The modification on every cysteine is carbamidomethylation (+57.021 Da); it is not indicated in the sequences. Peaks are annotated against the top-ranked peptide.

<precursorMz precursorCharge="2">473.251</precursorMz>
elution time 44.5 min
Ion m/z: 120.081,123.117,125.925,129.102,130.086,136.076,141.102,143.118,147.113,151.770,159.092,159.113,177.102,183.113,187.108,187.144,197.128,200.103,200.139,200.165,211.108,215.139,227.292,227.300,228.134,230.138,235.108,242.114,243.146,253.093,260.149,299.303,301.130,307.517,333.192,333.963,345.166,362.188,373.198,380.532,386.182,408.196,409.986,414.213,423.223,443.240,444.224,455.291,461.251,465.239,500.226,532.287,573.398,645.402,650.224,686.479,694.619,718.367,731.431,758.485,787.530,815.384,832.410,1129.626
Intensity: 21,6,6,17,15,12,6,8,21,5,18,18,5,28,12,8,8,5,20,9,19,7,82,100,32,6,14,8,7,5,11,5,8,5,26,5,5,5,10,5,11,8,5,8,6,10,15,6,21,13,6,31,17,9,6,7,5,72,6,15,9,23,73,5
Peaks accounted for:
147.11 → y1 +K
333.19 → y2 +W
461.25 → y3 +Q
532.29 → y4 +A
718.37 → y5 +W
832.41 → y6 +N
228.13 → b2 +IN
414.21 → b3 +W
129.10 → y1-H2O
130.09 → y1-NH3
443.24 → y3-H2O
444.22 → y3-NH3
815.38 → y6-NH3
408.20 → y6-NH3++
211.11 → b2-NH3
200.14 → a2
200.10 → int AQ
301.13 → int NW
386.18 → int WAQ
500.23 → int NWAQ
159.09 → immonium W
Proposed peptide: INWAQWK (99%)
Modified residues: none | Backbone bonds with an ion: 6 of 6 | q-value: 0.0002 | Protein match: Microfibril-associated glycoprotein 4 (MFAP4, P55083) | Location: 233-239 | Species: Homo sapiens | Specificity: one end was not made by the enzyme | Order not fixed by the main ion series: none

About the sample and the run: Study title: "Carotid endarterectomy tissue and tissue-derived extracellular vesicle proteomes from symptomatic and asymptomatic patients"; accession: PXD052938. Biological source: Homo sapiens. The proteins underwent trypsin digestion. How were the spectra acquired? On Orbitrap Exploris 480, using HCD.